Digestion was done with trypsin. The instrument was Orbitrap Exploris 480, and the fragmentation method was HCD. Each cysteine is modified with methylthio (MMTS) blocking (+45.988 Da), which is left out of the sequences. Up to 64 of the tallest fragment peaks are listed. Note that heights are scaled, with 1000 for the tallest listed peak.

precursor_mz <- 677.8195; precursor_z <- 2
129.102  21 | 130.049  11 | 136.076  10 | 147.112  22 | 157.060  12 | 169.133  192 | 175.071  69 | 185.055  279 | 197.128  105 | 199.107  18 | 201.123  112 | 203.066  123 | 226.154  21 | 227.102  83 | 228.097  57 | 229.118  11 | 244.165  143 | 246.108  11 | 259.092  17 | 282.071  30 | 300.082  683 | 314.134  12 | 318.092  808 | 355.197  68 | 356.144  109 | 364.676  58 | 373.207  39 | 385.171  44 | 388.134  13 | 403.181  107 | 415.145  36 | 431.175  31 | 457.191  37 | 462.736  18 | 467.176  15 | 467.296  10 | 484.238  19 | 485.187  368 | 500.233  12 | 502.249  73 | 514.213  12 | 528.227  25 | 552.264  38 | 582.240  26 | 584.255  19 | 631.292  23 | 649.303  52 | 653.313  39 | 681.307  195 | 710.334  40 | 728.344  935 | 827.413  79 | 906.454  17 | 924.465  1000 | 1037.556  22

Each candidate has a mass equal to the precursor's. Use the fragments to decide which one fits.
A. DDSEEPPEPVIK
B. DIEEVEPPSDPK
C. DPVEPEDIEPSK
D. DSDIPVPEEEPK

Option D. b and y ions matched: 3 for A, 3 for B, 1 for C and 15 for D.

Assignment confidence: 99%
Interpreted peaks:
129.10 y1-H2O
147.11 y1
169.13 internal-PV-CO
175.07 a2
185.06 b2-H2O
197.13 internal-PV
199.11 internal-PE-CO
201.12 internal-DI-CO
203.07 b2
226.15 y2-H2O
227.10 internal-PE
229.12 internal-DI
244.17 y2
259.09 internal-EE
300.08 b3-H2O
318.09 b3
355.20 y3-H2O
356.14 internal-PEE
364.68 y6^2
373.21 y3
388.13 internal-EEE
403.18 a4
431.18 b4
462.74 y8^2
484.24 y4-H2O
485.19 internal-PEEE
500.23 a5
502.25 y4
528.23 b5
552.26 internal-PVPEE
582.24 internal-PEEEP
631.29 y5
681.31 internal-PVPEEE
710.33 y6-H2O
728.34 y6
827.41 y7
906.45 y8-H2O
924.47 y8
1037.56 y9